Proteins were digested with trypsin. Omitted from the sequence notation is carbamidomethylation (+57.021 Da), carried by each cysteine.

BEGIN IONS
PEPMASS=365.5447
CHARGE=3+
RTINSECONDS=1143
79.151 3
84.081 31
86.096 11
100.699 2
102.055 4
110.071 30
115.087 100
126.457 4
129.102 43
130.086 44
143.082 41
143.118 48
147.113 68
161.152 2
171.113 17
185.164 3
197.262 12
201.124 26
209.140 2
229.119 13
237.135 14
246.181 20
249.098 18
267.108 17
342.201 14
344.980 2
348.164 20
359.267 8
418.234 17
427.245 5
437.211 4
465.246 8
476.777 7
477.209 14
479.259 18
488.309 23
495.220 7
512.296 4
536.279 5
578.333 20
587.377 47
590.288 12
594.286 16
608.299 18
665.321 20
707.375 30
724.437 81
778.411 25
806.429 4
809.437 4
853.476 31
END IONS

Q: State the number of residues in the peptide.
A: 10 residues.

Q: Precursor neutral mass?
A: Applying (m/z − 1.00728) × 3 yields 1093.612 Da.

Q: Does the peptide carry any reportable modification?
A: No modifications to list.

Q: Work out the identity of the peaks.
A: 147.113 y1, 246.181 y2, 359.267 y3, 488.309 y4, 587.377 y5, 724.437 y6, 853.476 y7, 427.245 y7++, 476.777 y8++, 512.296 y9++, 143.082 b2, 129.102 y1-H2O, 130.086 y1-NH3, 418.234 y7-H2O++, 115.087 a2, 143.118 internal AV-CO, 171.113 internal AV, 201.124 internal VE-CO, 209.140 internal HV-CO, 229.119 internal VE, 237.135 internal HV, 249.098 internal EH-H2O, 267.108 internal EH, 342.201 internal VEL, 437.211 internal AVEH, 465.246 internal VEHV, 479.259 internal HVEL, 495.220 internal EHVE, 84.081 K-NH3 immonium, 86.096 L/I immonium, 102.055 E immonium, 110.071 H immonium

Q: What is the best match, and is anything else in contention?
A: AAVEHVELVK [almost certain, 99%]

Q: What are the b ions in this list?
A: b2.

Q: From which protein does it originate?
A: tRNA wybutosine-synthesizing protein 2 (SMACR_08863, A0A8S8ZIQ5), residues 448 to 457.

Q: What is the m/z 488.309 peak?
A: The signal at m/z 488.309 is annotated y4: the last 4 residues (ELVK), charge 1+.

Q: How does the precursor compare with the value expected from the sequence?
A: The expected m/z is 365.5450, making the error -0.8 ppm.